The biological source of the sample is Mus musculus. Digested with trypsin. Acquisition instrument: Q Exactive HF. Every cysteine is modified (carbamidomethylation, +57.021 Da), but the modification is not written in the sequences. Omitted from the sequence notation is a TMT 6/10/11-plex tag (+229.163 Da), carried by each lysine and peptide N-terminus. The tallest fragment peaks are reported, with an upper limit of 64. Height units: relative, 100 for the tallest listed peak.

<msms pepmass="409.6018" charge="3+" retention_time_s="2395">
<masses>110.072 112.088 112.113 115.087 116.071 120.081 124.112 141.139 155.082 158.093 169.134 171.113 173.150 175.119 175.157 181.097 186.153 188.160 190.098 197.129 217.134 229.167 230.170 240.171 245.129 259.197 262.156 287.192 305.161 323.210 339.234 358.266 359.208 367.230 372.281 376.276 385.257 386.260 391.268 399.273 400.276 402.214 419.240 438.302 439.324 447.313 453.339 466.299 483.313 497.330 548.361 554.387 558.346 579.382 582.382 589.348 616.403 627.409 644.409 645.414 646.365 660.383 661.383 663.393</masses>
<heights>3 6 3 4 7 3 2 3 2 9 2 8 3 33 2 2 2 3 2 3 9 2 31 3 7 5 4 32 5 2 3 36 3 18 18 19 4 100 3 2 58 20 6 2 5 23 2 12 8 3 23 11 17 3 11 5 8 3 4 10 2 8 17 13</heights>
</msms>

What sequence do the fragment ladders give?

With m/z 409.6018 and charge 3+, the precursor has a neutral mass of 1225.784 Da.

y series read C-terminus first; origin at water plus a proton (19.018):
y1 376.276: +357.258 = K(+229.16)
y2 447.313: +71.037 = A
y3 548.361: +101.048 = T
y4 645.414: +97.053 = P
Final y -> MH+: 581.38 = an open gap

In the b series, reading runs from the N-terminus and begins at a proton (1.007):
b1 287.192: +286.185 = G with the terminal +229.16
b2 386.260: +99.068 = V
b3 483.313: +97.053 = P
b4 582.382: +99.069 = V

The peptide matched here is GVPVPTAK; its mass is calculated as 1225.780 Da.

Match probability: 99%
Labelled peaks: 386.260 (b2), 358.266 (a2), 287.192 (b1), 230.170 (tag ion), 548.361 (y3), 447.313 (y2), 376.276 (y1), 582.382 (b4), 554.387 (a4), 645.414 (y4), 483.313 (b3), 259.197 (a1), 627.409 (y4-H2O), 323.210 (y4++)